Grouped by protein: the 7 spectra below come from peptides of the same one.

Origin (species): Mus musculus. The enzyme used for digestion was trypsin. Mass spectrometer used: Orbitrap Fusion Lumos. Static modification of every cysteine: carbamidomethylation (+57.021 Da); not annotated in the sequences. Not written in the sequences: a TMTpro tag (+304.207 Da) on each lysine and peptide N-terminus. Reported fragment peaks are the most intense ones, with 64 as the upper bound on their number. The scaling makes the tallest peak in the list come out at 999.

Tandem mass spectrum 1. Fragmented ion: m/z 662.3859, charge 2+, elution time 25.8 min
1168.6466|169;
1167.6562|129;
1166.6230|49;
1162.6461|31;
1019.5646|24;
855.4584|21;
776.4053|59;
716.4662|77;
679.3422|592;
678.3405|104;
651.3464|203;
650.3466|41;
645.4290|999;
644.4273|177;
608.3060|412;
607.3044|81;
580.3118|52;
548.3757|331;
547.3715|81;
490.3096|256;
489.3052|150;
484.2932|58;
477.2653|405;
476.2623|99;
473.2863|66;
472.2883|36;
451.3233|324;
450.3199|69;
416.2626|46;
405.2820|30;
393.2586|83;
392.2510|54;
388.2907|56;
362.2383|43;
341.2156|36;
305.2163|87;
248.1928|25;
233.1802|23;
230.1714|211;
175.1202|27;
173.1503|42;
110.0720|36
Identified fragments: {"451.32": "y1", "548.38": "y2", "645.43": "y3", "716.47": "y4", "362.24": "b1", "477.27": "b2", "608.31": "b3", "679.34": "b4", "580.31": "a3", "651.35": "a4", "305.22": "whole tag"}
Best candidate: GDMAPPK
Probability correct: 99%

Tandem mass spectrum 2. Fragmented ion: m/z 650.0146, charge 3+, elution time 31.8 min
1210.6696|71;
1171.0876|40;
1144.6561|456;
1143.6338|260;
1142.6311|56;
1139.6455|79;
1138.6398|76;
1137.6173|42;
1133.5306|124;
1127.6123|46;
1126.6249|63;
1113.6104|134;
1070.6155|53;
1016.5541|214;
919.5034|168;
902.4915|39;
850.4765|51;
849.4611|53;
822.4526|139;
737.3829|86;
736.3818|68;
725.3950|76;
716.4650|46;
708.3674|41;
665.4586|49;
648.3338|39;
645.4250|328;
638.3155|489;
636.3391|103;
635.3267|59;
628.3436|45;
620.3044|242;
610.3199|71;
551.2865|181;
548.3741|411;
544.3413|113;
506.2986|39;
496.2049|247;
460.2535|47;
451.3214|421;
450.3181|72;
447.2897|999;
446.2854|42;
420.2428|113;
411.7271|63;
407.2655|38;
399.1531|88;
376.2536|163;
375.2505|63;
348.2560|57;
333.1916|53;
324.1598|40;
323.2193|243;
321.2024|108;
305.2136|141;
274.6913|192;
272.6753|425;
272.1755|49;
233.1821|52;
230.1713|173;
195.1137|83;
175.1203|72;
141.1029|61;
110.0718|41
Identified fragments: {"451.32": "y1", "548.37": "y2", "274.69": "y2++", "645.43": "y3", "323.22": "y3++", "716.47": "y4", "420.24": "b1", "551.29": "b2", "638.32": "b3", "620.30": "b3-H2O", "610.32": "a3", "399.15": "internal-PEGD", "496.20": "internal-PPEGD", "305.21": "whole tag"}
Best candidate: DMSPPEGDVAPPK
Probability correct: 90%
Probably mixed in: AAPPPPPPPPPPLGADR, charge 3, m/z 650.04; its peaks: y1 175.12, b2 447.29, b3 544.34, y6 628.34, y7 725.40, y8 822.45, y9 919.50, y10 1016.55, y11 1113.61, y12 1210.67

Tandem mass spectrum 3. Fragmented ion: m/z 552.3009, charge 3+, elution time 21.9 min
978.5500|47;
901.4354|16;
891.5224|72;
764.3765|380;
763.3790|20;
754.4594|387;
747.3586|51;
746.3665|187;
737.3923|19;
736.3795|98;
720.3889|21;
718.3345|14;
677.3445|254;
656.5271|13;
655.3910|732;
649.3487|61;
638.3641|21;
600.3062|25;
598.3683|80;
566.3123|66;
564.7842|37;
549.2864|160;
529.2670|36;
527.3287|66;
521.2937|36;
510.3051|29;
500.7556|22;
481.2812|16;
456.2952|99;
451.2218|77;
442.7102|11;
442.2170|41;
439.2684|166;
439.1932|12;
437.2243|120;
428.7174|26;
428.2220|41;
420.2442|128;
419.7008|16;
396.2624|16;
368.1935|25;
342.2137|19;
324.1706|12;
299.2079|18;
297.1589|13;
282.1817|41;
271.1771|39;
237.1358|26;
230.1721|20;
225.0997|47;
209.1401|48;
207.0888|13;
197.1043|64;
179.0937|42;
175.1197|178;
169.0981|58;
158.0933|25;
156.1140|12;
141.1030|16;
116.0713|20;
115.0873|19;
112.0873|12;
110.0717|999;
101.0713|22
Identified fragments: {"175.12": "y1", "456.30": "y4", "527.33": "y5", "598.37": "y6", "655.39": "y7", "754.46": "y8", "891.52": "y9", "978.55": "y10", "420.24": "b1", "549.29": "b2", "677.34": "b3", "764.38": "b4", "901.44": "b5", "451.22": "b5++", "500.76": "b6++", "529.27": "b7++", "564.78": "b8++", "600.31": "b9++", "158.09": "y1-NH3", "271.18": "y2-NH3", "342.21": "y3-NH3", "439.27": "y4-NH3", "510.31": "y5-NH3", "638.36": "y7-NH3", "746.37": "b4-H2O", "442.22": "b5-H2O++", "442.71": "b5-NH3++", "521.29": "a2", "649.35": "a3", "736.38": "a4", "141.10": "internal-AP-CO", "169.10": "internal-AP", "197.10": "internal-SH-CO", "207.09": "internal-SH-H2O", "209.14": "internal-HV-CO", "225.10": "internal-SH", "237.14": "internal-HV", "282.18": "internal-PAL", "297.16": "internal-GAAP", "101.07": "imm. Q", "110.07": "imm. H", "112.09": "imm. R-NH3"}
Best candidate: DEQSHVGAAPALR
Probability correct: 99%

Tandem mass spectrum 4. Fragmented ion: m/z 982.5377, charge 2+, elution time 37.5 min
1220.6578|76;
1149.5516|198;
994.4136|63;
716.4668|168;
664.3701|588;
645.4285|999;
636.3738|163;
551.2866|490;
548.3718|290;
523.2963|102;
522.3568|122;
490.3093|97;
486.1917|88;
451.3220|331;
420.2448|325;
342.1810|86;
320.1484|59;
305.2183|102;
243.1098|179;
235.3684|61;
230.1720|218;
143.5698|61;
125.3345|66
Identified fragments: {"451.32": "y1", "548.37": "y2", "645.43": "y3", "716.47": "y4", "420.24": "b1", "551.29": "b2", "664.37": "b3", "1149.55": "b8", "523.30": "a2", "636.37": "a3", "305.22": "whole tag"}
Best candidate: DMLPSEGDVAPPK
Probability correct: 99%

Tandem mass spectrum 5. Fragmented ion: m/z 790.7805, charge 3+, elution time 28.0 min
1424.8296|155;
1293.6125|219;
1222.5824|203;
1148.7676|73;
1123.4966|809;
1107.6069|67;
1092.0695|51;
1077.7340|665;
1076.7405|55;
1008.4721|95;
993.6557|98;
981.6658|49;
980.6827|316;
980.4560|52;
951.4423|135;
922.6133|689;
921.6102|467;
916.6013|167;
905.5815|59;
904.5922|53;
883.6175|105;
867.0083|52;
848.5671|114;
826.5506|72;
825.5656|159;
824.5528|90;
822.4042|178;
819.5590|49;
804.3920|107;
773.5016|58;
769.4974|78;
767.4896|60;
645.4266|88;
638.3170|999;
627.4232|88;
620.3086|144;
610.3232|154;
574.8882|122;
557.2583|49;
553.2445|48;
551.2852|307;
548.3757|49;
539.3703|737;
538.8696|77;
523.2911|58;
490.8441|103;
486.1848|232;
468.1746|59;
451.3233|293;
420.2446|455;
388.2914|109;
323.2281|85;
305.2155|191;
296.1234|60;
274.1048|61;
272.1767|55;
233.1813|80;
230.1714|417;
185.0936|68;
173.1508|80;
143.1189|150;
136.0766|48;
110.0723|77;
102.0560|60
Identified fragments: {"451.32": "y1", "883.62": "y2", "980.68": "y3", "490.84": "y3++", "1077.73": "y4", "539.37": "y4++", "1148.77": "y5", "574.89": "y5++", "867.01": "y11++", "420.24": "b1", "551.29": "b2", "638.32": "b3", "822.40": "b5", "951.44": "b6", "1008.47": "b7", "1123.50": "b8", "1293.61": "b10", "620.31": "b3-H2O", "804.39": "b5-H2O", "523.29": "a2", "610.32": "a3", "185.09": "internal-SP", "274.10": "internal-SEG", "486.18": "internal-PSEGD", "627.42": "internal-PPK", "102.06": "imm. E", "305.22": "whole tag"}
Best candidate: DMSPSEGDVAPPKK
Probability correct: 99%

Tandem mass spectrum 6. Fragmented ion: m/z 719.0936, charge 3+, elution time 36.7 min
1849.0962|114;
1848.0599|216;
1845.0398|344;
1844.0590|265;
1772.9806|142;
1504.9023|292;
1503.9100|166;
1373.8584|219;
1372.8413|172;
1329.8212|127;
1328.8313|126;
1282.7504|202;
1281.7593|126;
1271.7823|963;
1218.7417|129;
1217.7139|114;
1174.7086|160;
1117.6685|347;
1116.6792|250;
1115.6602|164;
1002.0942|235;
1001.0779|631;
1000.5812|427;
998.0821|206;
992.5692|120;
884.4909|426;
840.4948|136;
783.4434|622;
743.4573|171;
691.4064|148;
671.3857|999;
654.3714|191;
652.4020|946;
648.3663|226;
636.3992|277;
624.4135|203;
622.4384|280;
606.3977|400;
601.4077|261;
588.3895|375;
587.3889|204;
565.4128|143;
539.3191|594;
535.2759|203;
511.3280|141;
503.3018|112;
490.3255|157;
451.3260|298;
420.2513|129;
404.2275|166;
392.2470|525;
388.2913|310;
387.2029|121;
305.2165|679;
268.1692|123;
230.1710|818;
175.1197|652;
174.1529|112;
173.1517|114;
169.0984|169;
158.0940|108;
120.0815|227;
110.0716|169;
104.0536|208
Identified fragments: {"175.12": "y1", "404.23": "y3", "503.30": "y4", "671.39": "y6", "1271.78": "y9", "636.40": "y9++", "1372.84": "y10", "392.25": "b1", "539.32": "b2", "652.40": "b3", "783.44": "b4", "884.49": "b5", "158.09": "y1-NH3", "387.20": "y3-NH3", "511.33": "a2", "624.41": "a3", "169.10": "internal-PA", "268.17": "internal-PAV", "104.05": "imm. M", "120.08": "imm. F", "305.22": "whole tag"}
Best candidate: SFLMTPAKPAVTQR
Probability correct: 99%

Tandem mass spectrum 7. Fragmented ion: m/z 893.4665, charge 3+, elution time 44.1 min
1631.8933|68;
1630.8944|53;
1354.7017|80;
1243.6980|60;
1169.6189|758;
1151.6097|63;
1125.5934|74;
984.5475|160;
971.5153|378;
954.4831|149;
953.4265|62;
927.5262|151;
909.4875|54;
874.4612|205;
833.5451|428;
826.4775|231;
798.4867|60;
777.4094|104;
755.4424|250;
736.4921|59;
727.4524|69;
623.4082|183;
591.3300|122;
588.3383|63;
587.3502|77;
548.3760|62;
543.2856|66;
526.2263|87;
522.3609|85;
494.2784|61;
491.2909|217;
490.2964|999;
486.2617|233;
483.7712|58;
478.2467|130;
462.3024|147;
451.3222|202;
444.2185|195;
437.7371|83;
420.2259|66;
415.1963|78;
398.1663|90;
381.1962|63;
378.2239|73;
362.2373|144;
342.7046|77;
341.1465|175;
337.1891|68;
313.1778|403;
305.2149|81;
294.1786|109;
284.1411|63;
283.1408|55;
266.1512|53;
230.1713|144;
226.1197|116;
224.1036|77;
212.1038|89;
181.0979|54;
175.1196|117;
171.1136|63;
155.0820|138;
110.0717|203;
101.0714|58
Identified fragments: {"175.12": "y1", "478.25": "y4", "591.33": "y5", "777.41": "y6", "874.46": "y7", "437.74": "y7++", "971.52": "y8", "486.26": "y8++", "1169.62": "y10", "1354.70": "y12", "362.24": "b1", "490.30": "b2", "587.35": "b3", "755.44": "b5", "826.48": "b6", "927.53": "b7", "984.55": "b8", "954.48": "y8-NH3", "1151.61": "y10-H2O", "462.30": "a2", "798.49": "a6", "155.08": "internal-GP", "212.10": "internal-GPG", "226.12": "internal-QP", "266.15": "internal-PPA", "283.14": "internal-GQP", "284.14": "internal-PW", "337.19": "internal-PPAA", "341.15": "internal-PGAD", "381.20": "internal-PPW", "398.17": "internal-DGQP", "494.28": "internal-PPWI", "526.23": "internal-PGADGQ", "101.07": "imm. Q", "305.21": "whole tag"}
Best candidate: GQPPAATGPGADGQPTPPWITMAR
Probability correct: 99%

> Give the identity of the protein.
Capping protein inhibiting regulator of actin like (Cracdl, E9Q3M9).

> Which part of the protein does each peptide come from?
DMLPSEGDVAPPK (484-496), DMSPPEGDVAPPK (505-517), DMSPSEGDVAPPKK (568-581), GDMAPPK (637-643), DEQSHVGAAPALR (934-946), GQPPAATGPGADGQPTPPWITMAR (1021-1044), SFLMTPAKPAVTQR (1094-1107).

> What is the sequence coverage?
They cover 8% of the protein, 98 of its 1175 residues.